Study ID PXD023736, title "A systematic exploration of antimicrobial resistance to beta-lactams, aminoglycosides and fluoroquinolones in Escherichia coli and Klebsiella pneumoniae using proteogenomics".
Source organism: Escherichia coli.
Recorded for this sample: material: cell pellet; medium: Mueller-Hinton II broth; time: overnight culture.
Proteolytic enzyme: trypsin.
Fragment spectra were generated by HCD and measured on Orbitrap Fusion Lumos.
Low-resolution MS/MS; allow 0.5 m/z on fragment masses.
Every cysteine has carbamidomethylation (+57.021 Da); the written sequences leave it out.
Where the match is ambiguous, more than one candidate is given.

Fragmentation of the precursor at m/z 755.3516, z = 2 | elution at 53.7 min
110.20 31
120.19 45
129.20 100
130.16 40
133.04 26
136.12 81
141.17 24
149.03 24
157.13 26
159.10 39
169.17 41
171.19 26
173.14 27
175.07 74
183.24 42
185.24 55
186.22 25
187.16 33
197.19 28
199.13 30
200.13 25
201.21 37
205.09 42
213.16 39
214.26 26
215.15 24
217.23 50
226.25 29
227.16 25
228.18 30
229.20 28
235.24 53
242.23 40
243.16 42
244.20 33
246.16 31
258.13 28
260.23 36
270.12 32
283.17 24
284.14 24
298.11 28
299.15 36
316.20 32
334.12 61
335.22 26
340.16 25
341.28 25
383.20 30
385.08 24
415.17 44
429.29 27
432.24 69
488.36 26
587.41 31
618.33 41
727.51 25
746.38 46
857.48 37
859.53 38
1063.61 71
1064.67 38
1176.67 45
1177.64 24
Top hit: M[+15.9949]GELGFIQWPCR
Reliability: very strong
Chemical formula: C67H100N18O18S2
Calculated mass: 1508.6904 Da
Intensity explained: 31%
Bonds covered: 8 of 11
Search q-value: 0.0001
Organism: Escherichia coli
Precursor neutral mass: 1508.689 Da
Order not fixed by the main ion series: M1-G2, G5-F6, I7-Q8
Assignments: 120.19 F immonium | 157.13 y1-H2O+ | 159.10 W immonium | 175.07 y1+ | 187.16 b2-H2O+ | 205.09 b2+ | 316.20 b3-H2O+ | 334.12 b3+ | 335.22 y2+ | 429.29 b4-H2O+ | 432.24 y3+ | 618.33 y4+ | 859.53 y6+ | 1063.61 y8+ | 1064.67 y8+ isotope | 1176.67 y9+ | 1177.64 y9+ isotope